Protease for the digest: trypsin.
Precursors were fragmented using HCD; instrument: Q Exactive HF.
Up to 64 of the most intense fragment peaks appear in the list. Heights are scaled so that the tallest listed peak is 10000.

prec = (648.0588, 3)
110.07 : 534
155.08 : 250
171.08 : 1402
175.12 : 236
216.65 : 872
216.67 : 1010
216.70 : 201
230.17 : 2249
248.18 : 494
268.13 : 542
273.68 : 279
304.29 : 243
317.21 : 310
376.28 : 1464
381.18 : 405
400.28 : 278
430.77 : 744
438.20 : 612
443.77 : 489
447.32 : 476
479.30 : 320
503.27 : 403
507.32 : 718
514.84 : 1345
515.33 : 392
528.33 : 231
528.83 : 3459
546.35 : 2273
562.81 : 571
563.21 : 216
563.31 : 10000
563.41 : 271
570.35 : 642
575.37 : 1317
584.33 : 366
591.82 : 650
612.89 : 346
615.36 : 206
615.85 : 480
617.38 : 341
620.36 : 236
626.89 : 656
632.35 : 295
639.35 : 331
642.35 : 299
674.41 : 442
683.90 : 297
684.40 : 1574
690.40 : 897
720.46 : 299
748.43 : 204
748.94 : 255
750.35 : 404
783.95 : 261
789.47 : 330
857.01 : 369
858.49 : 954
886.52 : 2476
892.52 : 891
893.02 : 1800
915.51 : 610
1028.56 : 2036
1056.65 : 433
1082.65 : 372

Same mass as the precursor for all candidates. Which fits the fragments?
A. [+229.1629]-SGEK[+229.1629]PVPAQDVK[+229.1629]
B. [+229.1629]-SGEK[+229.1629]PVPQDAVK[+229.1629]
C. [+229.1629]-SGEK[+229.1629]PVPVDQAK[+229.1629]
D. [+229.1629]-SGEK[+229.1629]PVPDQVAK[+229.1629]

The answer is [+229.1629]-SGEK[+229.1629]PVPVDQAK[+229.1629], option C. Matched b and y fragment ions: 13 for A, 13 for B, 19 for C and 15 for D.

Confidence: very strong, 99%
Ions assigned: 376.28 y1+, 447.32 y2+, 575.37 y3+, 690.40 y4+, 789.47 y5+, 886.52 y6+, 443.77 y6++, 1082.65 y8+, 720.46 y9++, 317.21 b1+, 503.27 b3+, 430.77 b4++, 479.30 b5++, 1056.65 b6+, 528.83 b6++, 626.89 b8++, 684.40 b9++, 748.43 b10++, 783.95 b11++, 230.17 tag ion, 748.94 b10++ M+1